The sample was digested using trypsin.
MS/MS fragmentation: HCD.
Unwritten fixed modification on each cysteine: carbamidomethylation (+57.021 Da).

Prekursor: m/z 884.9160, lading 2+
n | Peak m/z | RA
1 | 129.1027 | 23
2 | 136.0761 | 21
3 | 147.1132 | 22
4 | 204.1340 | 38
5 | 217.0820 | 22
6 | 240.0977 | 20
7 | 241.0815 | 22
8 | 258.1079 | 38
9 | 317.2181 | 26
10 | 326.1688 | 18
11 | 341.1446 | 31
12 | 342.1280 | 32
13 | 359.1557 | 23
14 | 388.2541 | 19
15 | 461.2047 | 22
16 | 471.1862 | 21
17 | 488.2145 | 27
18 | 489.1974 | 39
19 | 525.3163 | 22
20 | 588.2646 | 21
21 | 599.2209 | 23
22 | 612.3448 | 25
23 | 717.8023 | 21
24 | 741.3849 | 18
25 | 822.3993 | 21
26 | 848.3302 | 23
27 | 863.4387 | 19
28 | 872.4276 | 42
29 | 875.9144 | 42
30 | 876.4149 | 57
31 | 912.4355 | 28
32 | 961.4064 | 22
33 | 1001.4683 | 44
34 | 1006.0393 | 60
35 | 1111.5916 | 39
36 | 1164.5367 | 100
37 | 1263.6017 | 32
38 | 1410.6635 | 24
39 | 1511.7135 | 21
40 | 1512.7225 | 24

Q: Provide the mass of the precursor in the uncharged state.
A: 1767.817 Da, where the mass equals 2 times (m/z − 1.00728).

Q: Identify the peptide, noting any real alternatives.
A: QETFVYEMESHAIGK (confident)

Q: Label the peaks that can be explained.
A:
147.1132 → y1
204.1340 → y2
317.2181 → y3
388.2541 → y4
525.3163 → y5
612.3448 → y6
741.3849 → y7
872.4276 → y8
1001.4683 → y9
1164.5367 → y10
1263.6017 → y11
1410.6635 → y12
1511.7135 → y13
258.1079 → b2
359.1557 → b3
129.1027 → y1-H2O
240.0977 → b2-H2O
241.0815 → b2-NH3
341.1446 → b3-H2O
342.1280 → b3-NH3
488.2145 → b4-H2O
489.1974 → b4-NH3
588.2646 → b5-NH3
717.8023 → b12-H2O 2+
875.9144 → p-H2O 2+
217.0820 → int(ES)
136.0761 → immonium Y
876.4149 → p-H2O 2+ iso1
1512.7225 → y13 iso1